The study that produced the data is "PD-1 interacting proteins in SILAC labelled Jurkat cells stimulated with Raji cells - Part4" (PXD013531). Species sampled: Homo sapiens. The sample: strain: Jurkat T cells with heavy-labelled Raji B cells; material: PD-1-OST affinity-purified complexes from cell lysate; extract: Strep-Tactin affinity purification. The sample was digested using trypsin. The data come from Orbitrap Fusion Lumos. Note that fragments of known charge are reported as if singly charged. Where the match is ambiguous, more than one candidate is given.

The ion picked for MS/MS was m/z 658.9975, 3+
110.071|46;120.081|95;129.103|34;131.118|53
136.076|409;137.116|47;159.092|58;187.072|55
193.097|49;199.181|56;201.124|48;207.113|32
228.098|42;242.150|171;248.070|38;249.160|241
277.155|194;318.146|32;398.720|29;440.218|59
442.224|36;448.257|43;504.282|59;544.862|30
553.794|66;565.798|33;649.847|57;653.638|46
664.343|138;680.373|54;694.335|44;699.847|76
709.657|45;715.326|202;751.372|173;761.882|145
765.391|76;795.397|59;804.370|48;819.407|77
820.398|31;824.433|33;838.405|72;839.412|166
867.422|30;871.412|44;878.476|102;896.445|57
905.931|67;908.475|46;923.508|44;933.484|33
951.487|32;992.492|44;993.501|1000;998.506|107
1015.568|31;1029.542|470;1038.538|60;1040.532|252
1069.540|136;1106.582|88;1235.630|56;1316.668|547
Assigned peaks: 680.373 y(6) | 795.397 y(7) | 896.445 y(8) | 993.501 y(9) | 1106.582 y(10) | 553.794 y(10) 2+ | 1235.630 y(11) | 699.847 y(12) 2+ | 867.422 y(15) 2+ | 242.150 b(2) | 110.071 imm H | 120.081 imm F | 136.076 imm Y
Match: IQTSFYELPTDSHASLR(+10)
Reliability: very high
Modified residues: a heavy SILAC label on R17
Elemental formula: C81[13C]6H133N19[15N]4O29
Theoretical neutral mass: 1973.9722 Da
Precursor mass error: -0.8 ppm
Matched intensity: 32%
Bond coverage: 8 of 16
From protein: Transportin-3 (TNPO3, Q9Y5L0)
Taxon: Homo sapiens
Order not fixed by the main ion series: I1-Q2, T3-F5, S12-R17